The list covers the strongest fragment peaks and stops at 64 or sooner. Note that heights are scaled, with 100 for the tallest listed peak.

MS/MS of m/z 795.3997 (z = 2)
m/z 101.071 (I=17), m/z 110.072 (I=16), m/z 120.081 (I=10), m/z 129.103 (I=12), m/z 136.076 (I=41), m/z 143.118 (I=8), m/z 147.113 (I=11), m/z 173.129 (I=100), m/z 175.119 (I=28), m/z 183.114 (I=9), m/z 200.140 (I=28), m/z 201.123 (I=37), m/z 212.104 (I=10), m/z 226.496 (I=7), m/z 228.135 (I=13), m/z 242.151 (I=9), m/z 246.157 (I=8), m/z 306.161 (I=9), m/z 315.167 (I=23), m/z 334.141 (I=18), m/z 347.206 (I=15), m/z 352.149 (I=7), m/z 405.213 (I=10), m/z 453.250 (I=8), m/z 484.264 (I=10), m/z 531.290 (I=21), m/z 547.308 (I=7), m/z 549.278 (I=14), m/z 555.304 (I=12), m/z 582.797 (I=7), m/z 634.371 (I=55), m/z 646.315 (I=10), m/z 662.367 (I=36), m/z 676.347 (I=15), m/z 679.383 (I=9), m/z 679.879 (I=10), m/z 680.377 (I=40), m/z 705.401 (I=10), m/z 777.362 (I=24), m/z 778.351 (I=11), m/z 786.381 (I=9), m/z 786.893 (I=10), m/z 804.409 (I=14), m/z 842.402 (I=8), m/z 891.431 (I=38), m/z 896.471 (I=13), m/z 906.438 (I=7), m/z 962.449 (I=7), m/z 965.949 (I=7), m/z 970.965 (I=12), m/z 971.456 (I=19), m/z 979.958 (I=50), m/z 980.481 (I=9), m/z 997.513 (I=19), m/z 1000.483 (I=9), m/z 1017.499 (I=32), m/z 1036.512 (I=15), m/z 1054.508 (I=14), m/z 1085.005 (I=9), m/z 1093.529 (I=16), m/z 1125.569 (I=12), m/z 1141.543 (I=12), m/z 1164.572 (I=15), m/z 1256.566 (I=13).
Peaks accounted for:
175.119 → y1
531.290 → y4
646.315 → y5
896.471 → y7
997.513 → y8
1125.569 → y9
352.149 → b3
980.481 → y8-NH3
334.141 → b3-H2O
786.381 → parent-H2O²⁺
786.893 → parent-NH3²⁺
101.071 → Imm-Q
110.072 → Imm-H
136.076 → Imm-Y
Potential peptides:
- STYLQTHIDEINR (99%)
Monoisotopic mass: 1588.7845 Da; Share of listed intensity explained: 21%; Backbone bonds with an ion: 7 of 12; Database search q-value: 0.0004; Precursor neutral mass: 1588.785 Da

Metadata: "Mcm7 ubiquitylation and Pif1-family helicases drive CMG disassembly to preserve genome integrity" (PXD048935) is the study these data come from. Organism of origin: Saccharomyces cerevisiae. Proteins were proteolysed with trypsin. The experiment used Orbitrap Exploris 480 as its mass spectrometer.